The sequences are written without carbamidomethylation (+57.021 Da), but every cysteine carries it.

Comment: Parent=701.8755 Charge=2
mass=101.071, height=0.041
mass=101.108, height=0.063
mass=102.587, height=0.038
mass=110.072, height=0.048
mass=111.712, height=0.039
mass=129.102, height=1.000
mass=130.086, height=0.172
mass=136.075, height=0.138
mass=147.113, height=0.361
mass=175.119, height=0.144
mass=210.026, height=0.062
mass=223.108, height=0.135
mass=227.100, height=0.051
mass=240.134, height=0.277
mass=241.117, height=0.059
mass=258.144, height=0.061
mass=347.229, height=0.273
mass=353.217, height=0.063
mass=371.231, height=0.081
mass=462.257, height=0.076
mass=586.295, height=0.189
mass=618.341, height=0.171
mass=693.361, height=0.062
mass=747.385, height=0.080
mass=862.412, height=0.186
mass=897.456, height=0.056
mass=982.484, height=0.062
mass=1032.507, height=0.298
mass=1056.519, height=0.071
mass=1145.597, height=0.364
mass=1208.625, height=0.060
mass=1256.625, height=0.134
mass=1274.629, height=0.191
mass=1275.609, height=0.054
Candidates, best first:
  KELGLDEGVDSLK 0.99
Monoisotopic mass: 1401.7351 Da
Error: +0.9 ppm
Intensity explained: 78%
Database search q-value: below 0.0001
Organism: Homo sapiens
Identified fragments: a1 at 101.108; y1-18 at 129.102; y1-17 at 130.086; y1 at 147.113; b2-18 at 240.134; b2-17 at 241.117; b2 at 258.144; y3 at 347.229; b3-18 at 353.217; b3 at 371.231; y4 at 462.257; y6 at 618.341; precursor-17^2 at 693.361; y7 at 747.385; y8 at 862.412; y10 at 1032.507; b10 at 1056.519; y11 at 1145.597; b12 at 1256.625; y12 at 1274.629

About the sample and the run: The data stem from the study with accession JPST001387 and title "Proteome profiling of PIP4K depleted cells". Species of origin: Homo sapiens. Conditions of this sample: strain: U2OS; material: cells. Protease used: trypsin. MS instrument: Q Exactive.